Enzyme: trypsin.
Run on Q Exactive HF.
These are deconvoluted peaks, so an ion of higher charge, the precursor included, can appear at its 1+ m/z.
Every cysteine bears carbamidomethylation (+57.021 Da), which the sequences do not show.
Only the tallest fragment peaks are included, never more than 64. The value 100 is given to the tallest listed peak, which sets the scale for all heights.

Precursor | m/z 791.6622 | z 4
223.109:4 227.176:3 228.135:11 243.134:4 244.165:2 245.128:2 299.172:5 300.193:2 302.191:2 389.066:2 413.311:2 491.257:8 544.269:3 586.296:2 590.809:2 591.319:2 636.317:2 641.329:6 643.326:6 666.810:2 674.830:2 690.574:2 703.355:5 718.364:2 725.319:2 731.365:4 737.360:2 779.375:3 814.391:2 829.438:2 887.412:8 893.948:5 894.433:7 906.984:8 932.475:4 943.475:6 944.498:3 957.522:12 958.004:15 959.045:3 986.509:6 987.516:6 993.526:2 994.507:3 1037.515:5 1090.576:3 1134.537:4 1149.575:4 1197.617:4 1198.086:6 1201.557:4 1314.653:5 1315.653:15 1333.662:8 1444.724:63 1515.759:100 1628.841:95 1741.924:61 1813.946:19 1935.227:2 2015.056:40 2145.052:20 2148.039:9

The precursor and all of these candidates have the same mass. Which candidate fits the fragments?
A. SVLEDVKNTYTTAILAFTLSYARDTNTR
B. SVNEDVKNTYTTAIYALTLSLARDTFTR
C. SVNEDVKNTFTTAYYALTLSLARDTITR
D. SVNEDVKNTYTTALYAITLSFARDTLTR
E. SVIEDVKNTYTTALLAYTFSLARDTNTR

Select E (SVIEDVKNTYTTALLAYTFSLARDTNTR).

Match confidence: confident
Annotated peaks: internal-LL at 227.176; internal-IE at 243.134; b3 at 300.193; y4 at 491.257; b5 at 544.269; y10²⁺ at 590.809; y11²⁺ at 641.329; b6 at 643.326; b13-NH3²⁺ at 703.355; y16²⁺ at 906.984; y17²⁺ at 957.522; b9 at 986.509; b9 iso1 at 987.516; b10 at 1149.575; b12-H2O at 1333.662; y12 at 1444.724; y13 at 1515.759; y14 at 1628.841; y15 at 1741.924; y18 at 2015.056